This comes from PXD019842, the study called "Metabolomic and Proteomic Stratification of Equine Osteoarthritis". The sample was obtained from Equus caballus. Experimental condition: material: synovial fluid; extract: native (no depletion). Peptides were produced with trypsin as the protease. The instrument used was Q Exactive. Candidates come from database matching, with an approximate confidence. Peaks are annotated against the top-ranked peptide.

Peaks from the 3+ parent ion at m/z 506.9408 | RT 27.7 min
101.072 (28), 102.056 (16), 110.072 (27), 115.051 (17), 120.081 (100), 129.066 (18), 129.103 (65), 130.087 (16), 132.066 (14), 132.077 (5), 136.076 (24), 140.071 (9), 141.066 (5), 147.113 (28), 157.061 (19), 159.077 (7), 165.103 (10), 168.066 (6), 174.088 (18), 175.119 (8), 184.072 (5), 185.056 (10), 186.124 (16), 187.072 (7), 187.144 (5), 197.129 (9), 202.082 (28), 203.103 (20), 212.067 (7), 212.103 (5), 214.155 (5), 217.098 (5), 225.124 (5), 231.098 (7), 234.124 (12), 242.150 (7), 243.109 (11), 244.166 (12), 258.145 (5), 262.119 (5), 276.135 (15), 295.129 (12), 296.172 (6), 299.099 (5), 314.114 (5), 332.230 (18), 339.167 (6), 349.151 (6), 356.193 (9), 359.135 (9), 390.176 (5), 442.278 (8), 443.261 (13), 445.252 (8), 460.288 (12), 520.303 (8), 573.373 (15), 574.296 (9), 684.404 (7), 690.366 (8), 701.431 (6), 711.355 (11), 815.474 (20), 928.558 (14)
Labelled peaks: 101.072 Q immonium, 120.081 F immonium, 129.103 y1-H2O, 130.087 y1-NH3, 147.113 y1, 174.088 a2, 184.072 b2-H2O, 185.056 b2-NH3, 202.082 b2, 299.099 b3-NH3, 332.230 y3, 349.151 int(SNF), 356.193 int(QLN), 390.176 int(NFQ), 442.278 y4-H2O, 443.261 y4-NH3, 460.288 y4, 520.303 y9-NH3²⁺, 573.373 y5, 684.404 y6-NH3, 701.431 y6, 815.474 y7, 928.558 y8
Peptide: NSNFQLNQLQGKK (almost certain)
Modified residues: none
Molecular formula: C65H107N21O21
Share of listed intensity explained: 51%
Bond coverage: 8 of 12
Order not fixed by the main ion series: N1-S2, N3-Q5, G11-K12